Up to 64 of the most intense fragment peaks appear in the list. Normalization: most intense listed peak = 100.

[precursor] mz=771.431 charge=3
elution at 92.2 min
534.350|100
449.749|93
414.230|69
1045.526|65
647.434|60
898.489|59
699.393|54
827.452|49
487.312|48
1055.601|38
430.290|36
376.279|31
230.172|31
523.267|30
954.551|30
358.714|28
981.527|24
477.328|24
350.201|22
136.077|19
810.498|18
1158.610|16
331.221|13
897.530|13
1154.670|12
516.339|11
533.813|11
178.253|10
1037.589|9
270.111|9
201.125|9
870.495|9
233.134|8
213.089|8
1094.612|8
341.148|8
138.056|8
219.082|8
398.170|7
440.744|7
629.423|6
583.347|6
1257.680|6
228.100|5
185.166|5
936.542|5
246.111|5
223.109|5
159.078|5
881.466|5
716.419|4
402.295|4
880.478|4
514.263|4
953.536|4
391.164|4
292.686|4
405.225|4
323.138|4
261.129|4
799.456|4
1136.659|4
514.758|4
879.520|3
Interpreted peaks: 376.279 y1, 477.328 y2, 534.350 y3, 647.434 y4, 810.498 y5, 897.530 y6, 954.551 y7, 1055.601 y8, 1154.670 y9, 331.221 b1, 430.290 b2, 487.312 b3, 699.393 b5, 827.452 b6, 898.489 b7, 1045.526 b8, 1158.610 b9, 1257.680 b10, 516.339 y3-18, 629.423 y4-18, 879.520 y6-18, 936.542 y7-18, 1037.589 y8-18, 1136.659 y9-18, 880.478 b7-18, 881.466 b7-17, 981.527 b8-64, 1094.612 b9-64, 402.295 a2, 799.456 a6, 870.495 a7, 159.078 int TG, 201.125 int VT, 213.089 int PD, 219.082 int AM[+15.9949], 228.100 int TGS-18, 233.134 int M[+15.9949]I-28, 246.111 int TGS, 261.129 int M[+15.9949]I, 270.111 int GPD, 341.148 int PDQ, 398.170 int GPDQ, 136.077 imm Y, 230.172 cleaved tag
Ranking:
1. [+229.1629]-TVGPDQAM[+15.9949]IVTGSYLGTK[+229.1629] - 0.99
Modifications: a TMT 6/10/11-plex tag on the N-terminus, oxidation on M8 and a TMT 6/10/11-plex tag on K18
Elemental formula: C96[13C]8H172N22[15N]2O32S
Intensity explained: 73%
Organism: Desulfitobacterium hafniense

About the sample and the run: Organism of origin: Desulfitobacterium hafniense DCB-2. Experimental condition: strain: DCB-2; material: cells; extract: OFF-Gel peptide fraction; fraction: 04. Digestion: trypsin. Mass spectrometer: Orbitrap Fusion Lumos. Fragmentation method: HCD.